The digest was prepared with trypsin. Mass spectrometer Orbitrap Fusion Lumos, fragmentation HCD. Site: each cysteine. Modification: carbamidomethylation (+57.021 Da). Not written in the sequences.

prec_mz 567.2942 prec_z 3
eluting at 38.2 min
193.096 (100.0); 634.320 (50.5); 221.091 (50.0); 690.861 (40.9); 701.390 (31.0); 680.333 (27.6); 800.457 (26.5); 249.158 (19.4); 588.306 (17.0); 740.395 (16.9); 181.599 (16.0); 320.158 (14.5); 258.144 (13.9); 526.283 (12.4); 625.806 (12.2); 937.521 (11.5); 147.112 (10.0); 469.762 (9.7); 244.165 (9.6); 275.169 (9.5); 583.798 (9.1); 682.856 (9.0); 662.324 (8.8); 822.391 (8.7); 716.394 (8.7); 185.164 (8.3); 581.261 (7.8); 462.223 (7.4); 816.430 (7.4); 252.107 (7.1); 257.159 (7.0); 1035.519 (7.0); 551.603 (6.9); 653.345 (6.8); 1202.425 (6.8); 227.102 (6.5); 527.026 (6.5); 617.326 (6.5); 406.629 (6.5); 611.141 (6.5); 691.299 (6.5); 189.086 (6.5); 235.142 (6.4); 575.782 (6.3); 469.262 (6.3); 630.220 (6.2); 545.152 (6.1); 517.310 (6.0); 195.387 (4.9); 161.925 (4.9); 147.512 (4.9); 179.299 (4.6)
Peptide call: GYVLTN[+0.9840]NHVINQAQK
Est. probability: 0.90
Alternative assignments: GYVLTNN[+0.9840]HVINQAQK - 0.10
Modified residues: deamidation on N6 | Elemental formula: C74H118N22O24 | Precursor mass error: -4.8 ppm | Share of listed intensity explained: 62% | Order taken from the database: G1-Y2, N11-A13
Fragment assignments, taking the likeliest candidate: 147.112 y1, 193.096 a2, 221.091 b2, 252.107 int NH, 257.159 y2-H2O, 258.144 y2-NH3, 275.169 y2, 320.158 b3, 469.262 y8++, 526.283 y9++, 583.798 y10++, 588.306 y5, 625.806 y11-NH3++, 634.320 y11++, 690.861 y12++, 701.390 y6, 740.395 y13++, 800.457 y7, 937.521 y8